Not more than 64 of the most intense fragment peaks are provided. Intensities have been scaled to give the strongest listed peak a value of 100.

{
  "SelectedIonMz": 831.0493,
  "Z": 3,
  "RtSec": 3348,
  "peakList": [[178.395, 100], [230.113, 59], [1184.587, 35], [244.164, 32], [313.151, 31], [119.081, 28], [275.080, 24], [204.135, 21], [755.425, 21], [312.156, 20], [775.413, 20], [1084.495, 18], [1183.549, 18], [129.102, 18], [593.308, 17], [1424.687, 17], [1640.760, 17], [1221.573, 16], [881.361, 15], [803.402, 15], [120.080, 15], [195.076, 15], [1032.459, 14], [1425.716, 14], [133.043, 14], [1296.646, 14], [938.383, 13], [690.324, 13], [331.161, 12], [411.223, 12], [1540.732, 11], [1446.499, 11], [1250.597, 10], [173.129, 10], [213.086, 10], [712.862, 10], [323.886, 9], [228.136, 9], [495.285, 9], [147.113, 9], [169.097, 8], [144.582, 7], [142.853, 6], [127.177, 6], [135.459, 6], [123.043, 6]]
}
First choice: TQTVC[+57.0215]NFTDGALVQH[+57.0215]QEWDGK (prob. 25%); alternatively TQTVC[+57.0215]NFTDGALVQHQE[+57.0215]WDGK (prob. 5%); alternatively TQTVC[+57.0215]NFTDGALVQHQEWD[+57.0215]GK (prob. 5%)
Measured neutral mass: 2490.126 Da
Assigned peaks under the best match:
  120.080 F immonium
  129.102 y1-H2O
  133.043 C(cam) immonium
  147.113 y1
  204.135 y2
  213.086 b2-NH3
  230.113 b2
  313.151 b3-H2O
  331.161 b3
  712.862 y12++
  1084.495 y8
  1183.549 y9
  1296.646 y10
  1424.687 y12
  1640.760 y14

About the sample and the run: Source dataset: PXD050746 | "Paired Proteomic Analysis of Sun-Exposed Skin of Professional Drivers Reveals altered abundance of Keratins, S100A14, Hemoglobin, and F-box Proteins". The sample analysed here came from Homo sapiens. Sample details: material: facial skin (microdermabrasion sample). enzyme=trypsin. Measured on Orbitrap Fusion Lumos (HCD).